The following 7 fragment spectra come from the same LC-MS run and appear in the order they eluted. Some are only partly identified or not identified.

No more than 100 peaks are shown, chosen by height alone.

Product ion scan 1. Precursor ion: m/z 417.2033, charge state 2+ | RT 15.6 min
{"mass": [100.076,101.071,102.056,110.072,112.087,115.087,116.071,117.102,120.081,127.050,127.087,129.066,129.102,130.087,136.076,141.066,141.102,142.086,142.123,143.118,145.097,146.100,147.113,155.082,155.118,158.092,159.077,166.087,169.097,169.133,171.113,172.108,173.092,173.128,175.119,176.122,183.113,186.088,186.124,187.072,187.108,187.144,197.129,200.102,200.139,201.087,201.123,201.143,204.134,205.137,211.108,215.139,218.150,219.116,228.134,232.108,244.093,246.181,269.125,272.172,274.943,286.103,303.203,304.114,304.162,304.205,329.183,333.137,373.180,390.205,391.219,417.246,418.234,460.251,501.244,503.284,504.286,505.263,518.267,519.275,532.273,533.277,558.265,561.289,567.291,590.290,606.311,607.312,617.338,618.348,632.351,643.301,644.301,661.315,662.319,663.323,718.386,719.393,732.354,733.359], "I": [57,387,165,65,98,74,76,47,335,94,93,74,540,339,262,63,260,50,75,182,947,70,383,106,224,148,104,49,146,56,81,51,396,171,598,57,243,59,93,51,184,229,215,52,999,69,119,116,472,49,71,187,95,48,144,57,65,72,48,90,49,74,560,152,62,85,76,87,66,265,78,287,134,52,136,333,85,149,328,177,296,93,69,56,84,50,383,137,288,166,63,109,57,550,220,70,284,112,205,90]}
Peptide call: TAEDLER - low or TAEDIER - low
Peaks accounted for under the best match: 102.056 = E immonium, 112.087 = R-17 immonium, 145.097 = a(2), 146.100 = a(2) isotope, 155.082 = b(2)-18, 158.092 = y(1)-17, 173.092 = b(2), 175.119 = y(1), 176.122 = y(1) isotope, 304.162 = y(2), 532.273 = y(4), 533.277 = y(4) isotope, 643.301 = y(5)-18, 644.301 = y(5)-18 isotope, 661.315 = y(5), 662.319 = y(5) isotope, 663.323 = y(5) 2nd isotope, 732.354 = y(6), 733.359 = y(6) isotope

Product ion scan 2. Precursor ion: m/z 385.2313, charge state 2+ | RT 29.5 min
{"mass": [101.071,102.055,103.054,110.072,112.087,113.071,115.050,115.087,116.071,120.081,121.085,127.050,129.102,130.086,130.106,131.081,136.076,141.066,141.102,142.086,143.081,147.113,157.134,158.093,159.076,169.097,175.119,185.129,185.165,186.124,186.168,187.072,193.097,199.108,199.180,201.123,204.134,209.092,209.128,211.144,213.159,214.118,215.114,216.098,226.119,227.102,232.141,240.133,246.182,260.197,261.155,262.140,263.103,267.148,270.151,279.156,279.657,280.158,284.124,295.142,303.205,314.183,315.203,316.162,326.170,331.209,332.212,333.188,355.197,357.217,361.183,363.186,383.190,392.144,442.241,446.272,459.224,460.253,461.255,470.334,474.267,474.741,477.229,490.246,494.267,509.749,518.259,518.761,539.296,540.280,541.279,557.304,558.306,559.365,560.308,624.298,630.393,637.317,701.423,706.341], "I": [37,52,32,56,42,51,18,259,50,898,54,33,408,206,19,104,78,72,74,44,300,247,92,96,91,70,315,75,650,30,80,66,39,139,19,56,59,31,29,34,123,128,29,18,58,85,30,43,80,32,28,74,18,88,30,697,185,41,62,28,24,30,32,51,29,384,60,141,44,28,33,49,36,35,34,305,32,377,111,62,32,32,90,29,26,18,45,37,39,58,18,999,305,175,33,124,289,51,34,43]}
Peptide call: VLPEGVR - low
Peaks accounted for: 102.055 = E immonium, 112.087 = R-17 immonium, 158.093 = y(1)-17, 175.119 = y(1), 185.165 = a(2), 186.168 = a(2) isotope, 213.159 = b(2), 270.151 = y(5)-18^2+, 279.156 = y(5)^2+, 279.657 = y(5)^2+ isotope, 280.158 = y(5)^2+ 2nd isotope, 284.124 = internal PEG, 314.183 = y(3)-17, 331.209 = y(3), 332.212 = y(3) isotope, 383.190 = internal PEGV, 442.241 = y(4)-18, 460.253 = y(4), 461.255 = y(4) isotope, 539.296 = y(5)-18, 540.280 = y(5)-17, 541.279 = y(5)-17 isotope, 557.304 = y(5), 558.306 = y(5) isotope

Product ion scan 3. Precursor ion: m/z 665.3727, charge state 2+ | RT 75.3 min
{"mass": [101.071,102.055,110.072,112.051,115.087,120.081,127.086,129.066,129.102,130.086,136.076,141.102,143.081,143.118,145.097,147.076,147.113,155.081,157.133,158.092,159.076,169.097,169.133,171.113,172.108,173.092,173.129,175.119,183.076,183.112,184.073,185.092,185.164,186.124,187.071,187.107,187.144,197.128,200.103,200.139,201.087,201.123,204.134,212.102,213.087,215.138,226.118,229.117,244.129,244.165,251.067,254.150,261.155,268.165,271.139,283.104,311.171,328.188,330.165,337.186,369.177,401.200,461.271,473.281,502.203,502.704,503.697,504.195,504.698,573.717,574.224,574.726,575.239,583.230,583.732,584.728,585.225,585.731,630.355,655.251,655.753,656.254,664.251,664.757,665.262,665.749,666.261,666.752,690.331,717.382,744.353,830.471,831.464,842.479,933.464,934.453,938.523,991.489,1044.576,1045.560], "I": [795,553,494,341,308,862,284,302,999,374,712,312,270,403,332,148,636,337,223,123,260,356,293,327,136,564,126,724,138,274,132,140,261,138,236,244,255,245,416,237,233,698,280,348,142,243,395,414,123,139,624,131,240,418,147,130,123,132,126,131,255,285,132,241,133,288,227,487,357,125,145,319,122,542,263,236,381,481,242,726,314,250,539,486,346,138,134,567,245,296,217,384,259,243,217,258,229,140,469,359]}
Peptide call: ATIDVLQQSINK - very high
Protein: Uncharacterized protein (D9Q98_007053, A0A9D4YUV2) | Location: 46-57 | Stretches of unproven order: A1-T2, S9-I10
Peaks accounted for: 101.071 = Q immonium, 129.102 = y(1)-18, 130.086 = y(1)-17, 145.097 = a(2), 147.113 = y(1), 155.081 = b(2)-18, 173.092 = b(2), 244.129 = y(2)-17, 261.155 = y(2), 268.165 = b(3)-18, 401.200 = b(4), 461.271 = y(4), 717.382 = y(6), 830.471 = y(7), 1044.576 = y(9)

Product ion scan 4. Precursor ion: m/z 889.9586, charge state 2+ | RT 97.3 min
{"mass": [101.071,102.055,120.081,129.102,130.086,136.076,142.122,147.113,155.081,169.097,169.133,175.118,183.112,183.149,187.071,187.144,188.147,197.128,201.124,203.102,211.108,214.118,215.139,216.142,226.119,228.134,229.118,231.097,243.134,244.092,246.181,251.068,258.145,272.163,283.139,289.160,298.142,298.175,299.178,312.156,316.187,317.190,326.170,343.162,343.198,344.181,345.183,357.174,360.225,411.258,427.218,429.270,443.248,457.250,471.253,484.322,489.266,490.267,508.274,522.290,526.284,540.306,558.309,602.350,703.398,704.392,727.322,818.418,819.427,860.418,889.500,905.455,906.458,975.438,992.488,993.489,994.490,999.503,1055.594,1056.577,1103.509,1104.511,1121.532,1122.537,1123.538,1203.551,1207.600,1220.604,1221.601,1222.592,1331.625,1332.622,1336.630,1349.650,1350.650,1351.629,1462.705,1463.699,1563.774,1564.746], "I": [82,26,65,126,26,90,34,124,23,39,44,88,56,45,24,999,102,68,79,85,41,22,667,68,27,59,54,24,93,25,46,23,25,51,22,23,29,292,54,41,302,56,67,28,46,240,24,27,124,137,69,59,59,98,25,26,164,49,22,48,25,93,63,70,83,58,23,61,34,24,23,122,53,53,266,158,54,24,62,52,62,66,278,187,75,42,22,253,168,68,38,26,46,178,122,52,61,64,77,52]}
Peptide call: unidentified
A peptide near this m/z would explain some peaks: TITLEVESSDTIENVK (2+), giving 147.113 = y(1), 215.139 = b(2), 246.181 = y(2), 316.187 = b(3), 360.225 = y(3), 429.270 = b(4), 489.266 = y(4), 602.350 = y(5), 703.398 = y(6), 905.455 = y(8), 992.488 = y(9), 1121.532 = y(10), 1220.604 = y(11), 1349.650 = y(12), 1563.774 = y(14)

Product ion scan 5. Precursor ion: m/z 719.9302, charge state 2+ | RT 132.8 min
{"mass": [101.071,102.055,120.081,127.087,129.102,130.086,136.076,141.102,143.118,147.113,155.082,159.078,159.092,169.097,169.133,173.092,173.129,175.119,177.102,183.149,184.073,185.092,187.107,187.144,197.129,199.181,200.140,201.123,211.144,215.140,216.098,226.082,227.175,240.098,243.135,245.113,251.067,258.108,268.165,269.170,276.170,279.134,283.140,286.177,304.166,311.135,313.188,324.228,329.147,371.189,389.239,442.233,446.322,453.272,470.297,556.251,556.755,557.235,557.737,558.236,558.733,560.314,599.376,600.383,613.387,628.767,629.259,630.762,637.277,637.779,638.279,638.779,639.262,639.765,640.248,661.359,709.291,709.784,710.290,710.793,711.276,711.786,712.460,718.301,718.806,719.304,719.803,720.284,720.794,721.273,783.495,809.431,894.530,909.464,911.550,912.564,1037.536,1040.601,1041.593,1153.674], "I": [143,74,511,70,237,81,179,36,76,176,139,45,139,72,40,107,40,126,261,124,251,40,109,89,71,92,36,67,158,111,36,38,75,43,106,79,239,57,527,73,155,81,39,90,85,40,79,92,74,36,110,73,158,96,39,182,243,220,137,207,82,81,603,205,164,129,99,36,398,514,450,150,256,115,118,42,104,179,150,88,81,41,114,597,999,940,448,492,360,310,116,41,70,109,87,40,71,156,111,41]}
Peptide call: ATLLEQAIPLLEK - very high
Protein: t-SNARE coiled-coil homology domain-containing protein (D9Q98_000648, A0A9D4TZN3) | Location: 77-89 | Stretches of unproven order: A1-T2, P9-L10, L11-E12
Peaks accounted for: 101.071 = Q immonium, 102.055 = E immonium, 129.102 = y(1)-18, 130.086 = y(1)-17, 147.113 = y(1), 155.082 = b(2)-18, 173.092 = b(2), 268.165 = b(3)-18, 269.170 = b(3)-18 isotope, 286.177 = b(3), 311.135 = internal EQA-18, 313.188 = internal QAI, 324.228 = internal IPL, 329.147 = internal EQA, 371.189 = internal LEQ, 389.239 = y(3), 442.233 = internal LEQA, 453.272 = internal PLLE, 599.376 = y(5), 600.383 = y(5) isotope, 712.460 = y(6), 783.495 = y(7), 894.530 = y(8)-17, 911.550 = y(8), 1040.601 = y(9), 1153.674 = y(10)

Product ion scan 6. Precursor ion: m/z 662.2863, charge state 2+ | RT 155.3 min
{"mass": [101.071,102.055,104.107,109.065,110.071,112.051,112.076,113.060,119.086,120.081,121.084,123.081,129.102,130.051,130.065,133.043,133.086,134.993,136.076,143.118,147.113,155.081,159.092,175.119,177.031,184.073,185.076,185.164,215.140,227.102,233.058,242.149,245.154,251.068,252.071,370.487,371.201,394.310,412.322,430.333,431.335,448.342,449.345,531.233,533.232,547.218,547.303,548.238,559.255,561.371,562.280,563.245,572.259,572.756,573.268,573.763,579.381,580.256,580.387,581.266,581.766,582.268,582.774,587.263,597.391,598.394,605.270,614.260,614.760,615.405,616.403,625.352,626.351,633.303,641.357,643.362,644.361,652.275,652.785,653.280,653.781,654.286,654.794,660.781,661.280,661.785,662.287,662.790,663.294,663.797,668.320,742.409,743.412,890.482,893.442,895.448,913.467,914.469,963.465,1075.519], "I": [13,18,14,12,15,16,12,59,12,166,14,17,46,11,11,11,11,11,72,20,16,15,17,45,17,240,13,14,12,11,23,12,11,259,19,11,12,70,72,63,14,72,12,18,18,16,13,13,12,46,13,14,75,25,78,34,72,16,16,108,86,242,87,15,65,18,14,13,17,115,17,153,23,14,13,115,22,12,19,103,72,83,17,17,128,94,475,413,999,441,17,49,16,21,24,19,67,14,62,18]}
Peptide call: unidentified

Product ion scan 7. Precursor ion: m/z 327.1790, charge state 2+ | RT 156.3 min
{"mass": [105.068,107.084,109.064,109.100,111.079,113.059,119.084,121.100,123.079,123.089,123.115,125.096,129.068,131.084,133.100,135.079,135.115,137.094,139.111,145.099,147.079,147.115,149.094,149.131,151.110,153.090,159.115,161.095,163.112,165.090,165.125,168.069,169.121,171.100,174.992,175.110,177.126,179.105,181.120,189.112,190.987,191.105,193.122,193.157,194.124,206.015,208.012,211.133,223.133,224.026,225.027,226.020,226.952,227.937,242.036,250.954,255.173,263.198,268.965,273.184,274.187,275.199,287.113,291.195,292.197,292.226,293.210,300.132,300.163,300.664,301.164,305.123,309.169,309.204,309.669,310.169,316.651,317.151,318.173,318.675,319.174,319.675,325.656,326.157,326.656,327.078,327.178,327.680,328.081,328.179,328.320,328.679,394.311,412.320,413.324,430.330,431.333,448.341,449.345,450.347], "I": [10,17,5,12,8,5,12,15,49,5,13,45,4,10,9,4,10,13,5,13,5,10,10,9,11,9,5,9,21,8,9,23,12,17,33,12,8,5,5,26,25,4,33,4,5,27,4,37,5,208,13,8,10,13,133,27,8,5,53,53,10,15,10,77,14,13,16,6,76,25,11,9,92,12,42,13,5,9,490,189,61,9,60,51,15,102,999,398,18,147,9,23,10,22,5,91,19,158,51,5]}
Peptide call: no peptide assigned

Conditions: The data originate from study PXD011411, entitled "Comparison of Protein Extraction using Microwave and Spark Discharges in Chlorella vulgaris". Sampled organism(s): Chlorella vulgaris. The sample: material: whole cells; treatment: spark discharge; extract: pellet; time: directly processed. Proteins were cut into peptides with trypsin. Acquisition details: instrument Q Exactive, fragmentation HCD.